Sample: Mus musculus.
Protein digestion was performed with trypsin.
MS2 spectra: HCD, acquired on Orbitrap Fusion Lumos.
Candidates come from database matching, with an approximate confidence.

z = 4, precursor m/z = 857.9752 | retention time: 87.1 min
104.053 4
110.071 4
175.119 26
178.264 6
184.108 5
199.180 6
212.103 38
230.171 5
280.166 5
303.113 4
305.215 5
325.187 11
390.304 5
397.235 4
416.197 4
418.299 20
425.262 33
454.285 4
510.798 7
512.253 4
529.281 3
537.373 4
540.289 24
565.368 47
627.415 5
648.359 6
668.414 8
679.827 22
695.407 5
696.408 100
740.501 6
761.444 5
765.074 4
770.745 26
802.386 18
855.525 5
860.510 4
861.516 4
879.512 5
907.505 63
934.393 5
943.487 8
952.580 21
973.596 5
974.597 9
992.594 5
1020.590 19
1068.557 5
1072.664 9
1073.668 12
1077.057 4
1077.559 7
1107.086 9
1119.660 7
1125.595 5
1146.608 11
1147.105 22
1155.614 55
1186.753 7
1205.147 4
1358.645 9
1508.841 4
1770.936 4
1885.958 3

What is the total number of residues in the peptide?
Residues: 24.

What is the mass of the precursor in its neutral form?
Subtract 1.00728 from the m/z and multiply the result by 4: 3427.872 Da.

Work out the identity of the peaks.
  175.119 y1 +R
  425.262 y3 +IH
  540.289 y4 +D
  802.386 y6 +FD
  1358.645 y11
  679.827 y11^2
  1107.086 y16^2
  1155.614 y17^2 +P
  770.745 y17^3
  1205.147 y18^2 +V
  418.299 b1 +(tmtpro)-L
  565.368 b2 +F
  696.408 b3 +M
  907.505 b5 +PN
  1020.590 b6 +L
  1119.660 b7 +V
  1146.608 y17-H2O^2
  1147.105 y17-NH3^2
  390.304 a1
  537.373 a2
  668.414 a3
  879.512 a5
  992.594 a6
  184.108 internal-PN-CO
  212.103 internal-PN
  325.187 internal-PNL
  627.415 internal-PPK(tmtpro)
  740.501 internal-PPK(tmtpro)I
  855.525 internal-PK(tmtpro)IPD
  952.580 internal-PPK(tmtpro)IPD
  104.053 immonium M
  110.071 immonium H
  305.215 tag ion

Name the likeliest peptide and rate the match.
(tmtpro)-LFMPNLVPPK(tmtpro)IPDGERVDFDDIHR - 0.99

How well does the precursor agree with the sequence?
The mass error is +4.2 ppm, as the calculated m/z is 857.9716.